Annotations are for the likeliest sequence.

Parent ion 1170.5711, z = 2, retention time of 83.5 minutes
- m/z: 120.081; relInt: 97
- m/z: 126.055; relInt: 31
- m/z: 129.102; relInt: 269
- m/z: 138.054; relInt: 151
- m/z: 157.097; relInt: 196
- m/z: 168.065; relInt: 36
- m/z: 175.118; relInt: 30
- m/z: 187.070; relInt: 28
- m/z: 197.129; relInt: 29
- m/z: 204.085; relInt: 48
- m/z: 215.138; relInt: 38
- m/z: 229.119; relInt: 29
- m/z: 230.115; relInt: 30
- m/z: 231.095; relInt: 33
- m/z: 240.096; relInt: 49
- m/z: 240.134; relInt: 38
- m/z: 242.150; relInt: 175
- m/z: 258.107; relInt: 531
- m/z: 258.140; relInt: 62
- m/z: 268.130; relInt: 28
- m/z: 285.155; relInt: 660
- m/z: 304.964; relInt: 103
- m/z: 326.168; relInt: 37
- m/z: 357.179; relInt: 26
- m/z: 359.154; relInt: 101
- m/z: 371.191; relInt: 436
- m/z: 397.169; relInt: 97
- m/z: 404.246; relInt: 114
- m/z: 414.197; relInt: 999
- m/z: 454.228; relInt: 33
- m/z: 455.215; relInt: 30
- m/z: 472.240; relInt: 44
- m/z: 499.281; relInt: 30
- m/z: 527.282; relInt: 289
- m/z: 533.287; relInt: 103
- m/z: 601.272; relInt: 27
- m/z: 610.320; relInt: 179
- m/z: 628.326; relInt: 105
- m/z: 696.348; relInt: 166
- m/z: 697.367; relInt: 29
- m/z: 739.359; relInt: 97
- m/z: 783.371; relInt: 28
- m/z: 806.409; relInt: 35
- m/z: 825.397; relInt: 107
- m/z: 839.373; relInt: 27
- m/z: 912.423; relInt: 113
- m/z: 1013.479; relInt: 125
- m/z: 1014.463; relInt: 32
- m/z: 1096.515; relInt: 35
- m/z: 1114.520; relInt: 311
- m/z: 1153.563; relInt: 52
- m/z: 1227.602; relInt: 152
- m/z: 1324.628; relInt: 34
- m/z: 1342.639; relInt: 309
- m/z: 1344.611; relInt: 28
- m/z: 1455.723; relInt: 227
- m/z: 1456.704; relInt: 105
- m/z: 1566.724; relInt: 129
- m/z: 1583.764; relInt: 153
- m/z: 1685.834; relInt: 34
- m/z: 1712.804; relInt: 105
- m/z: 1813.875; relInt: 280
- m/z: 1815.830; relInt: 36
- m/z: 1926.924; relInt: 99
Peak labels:
- b3, 414.20
- b2, 285.16
- int QE, 258.11
- int QEI, 371.19
- y9, 1114.52
- y11, 1342.64
- b4, 527.28
- y15, 1813.88
- a1, 129.10
- y12, 1455.72
- b1, 157.10
- b5-H2O, 610.32
- int QL, 242.15
- y5, 696.35
- y13, 1583.76
- y10, 1227.60
- y13-NH3, 1566.72
- y8, 1013.48
- y3, 404.25
- y7, 912.42
- y6, 825.40
- b5, 628.33
- y14, 1712.80
- y4, 533.29
- int TEQ, 359.15
- y16, 1926.92
- b3-NH3, 397.17
- b6-H2O, 739.36
- y2-H2O, 258.14
- int QE-H2O, 240.10
- int QEIT, 472.24
- int IT, 215.14
- b9-NH3, 1096.52
- y11-H2O, 1324.63
- int TE, 231.10
- a4, 499.28
- int IT-H2O, 197.13
- int LD, 229.12
- b2-NH3, 268.13
- y13-H2O++, 783.37
Peptide: (carb)-IQEITEQLDITTSEYEKEK (prob. 0.85); else none of these (prob. 0.15)
Modifications: carbamylation on the N-terminus
Chemical formula: C100H162N24O40
Matched intensity: 86%
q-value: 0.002
Source protein: 60 kDa heat shock protein, mitochondrial (Hspd1, P63038)
Position in protein: 371-389
Species: Mus musculus
Order not fixed by the main ion series: K17-K19

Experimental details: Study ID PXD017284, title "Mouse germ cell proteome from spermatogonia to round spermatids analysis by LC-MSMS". The analysed material came from Mus musculus. Recorded for this sample: material: male germ cells; fraction: fraction 1. Peptides were generated by digestion with trypsin. Spectra were recorded on Q Exactive HF using HCD fragmentation.